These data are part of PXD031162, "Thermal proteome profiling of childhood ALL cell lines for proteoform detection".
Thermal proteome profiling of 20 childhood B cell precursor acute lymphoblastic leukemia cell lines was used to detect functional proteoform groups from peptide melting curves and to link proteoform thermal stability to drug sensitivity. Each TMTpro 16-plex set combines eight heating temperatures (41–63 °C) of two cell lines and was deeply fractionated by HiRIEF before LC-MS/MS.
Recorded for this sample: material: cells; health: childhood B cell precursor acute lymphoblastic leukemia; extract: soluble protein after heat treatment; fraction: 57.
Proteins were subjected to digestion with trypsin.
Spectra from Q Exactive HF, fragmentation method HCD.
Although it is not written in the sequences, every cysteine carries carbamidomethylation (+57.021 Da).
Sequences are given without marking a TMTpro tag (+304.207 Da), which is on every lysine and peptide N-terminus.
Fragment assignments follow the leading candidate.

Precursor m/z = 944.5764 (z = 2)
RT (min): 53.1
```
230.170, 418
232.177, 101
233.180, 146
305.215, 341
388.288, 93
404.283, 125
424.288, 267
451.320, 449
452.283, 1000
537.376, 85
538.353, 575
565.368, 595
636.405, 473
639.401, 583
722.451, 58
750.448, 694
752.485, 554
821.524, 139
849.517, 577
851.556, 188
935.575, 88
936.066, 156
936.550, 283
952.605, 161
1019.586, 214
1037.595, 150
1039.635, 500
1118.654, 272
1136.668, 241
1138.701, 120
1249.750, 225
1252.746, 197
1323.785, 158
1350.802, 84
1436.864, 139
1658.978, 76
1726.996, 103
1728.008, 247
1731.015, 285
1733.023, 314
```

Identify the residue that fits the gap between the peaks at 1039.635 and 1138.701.
The peaks are 99.066 apart, matching valine (V) with residue mass 99.068.

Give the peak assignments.
451.32 [y1 +K] | 538.35 [y2 +S] | 639.40 [y3 +T] | 752.49 [y4 +L] | 851.56 [y5 +V] | 952.61 [y6 +T] | 1039.64 [y7 +S] | 1138.70 [y8 +V] | 1252.75 [y9 +N] | 1323.79 [y10 +A] | 1436.86 [y11 +L] | 452.28 [b1 +F] | 565.37 [b2 +L] | 636.41 [b3 +A] | 750.45 [b4 +N] | 849.52 [b5 +V] | 936.55 [b6 +S] | 1037.60 [b7 +T] | 1136.67 [b8 +V] | 1249.75 [b9 +L] | 1350.80 [b10 +T] | 1019.59 [b7-H2O] | 1118.65 [b8-H2O] | 424.29 [a1] | 537.38 [a2] | 722.45 [a4] | 821.52 [a5] | 935.58 [parent-H2O++] | 936.07 [parent-NH3++] | 305.22 [intact tag]

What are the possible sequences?
FLANVSTVLTSK
Estimated probability: 99%

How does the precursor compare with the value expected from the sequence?
Calculated m/z 944.5736 implies an error of +3.0 ppm.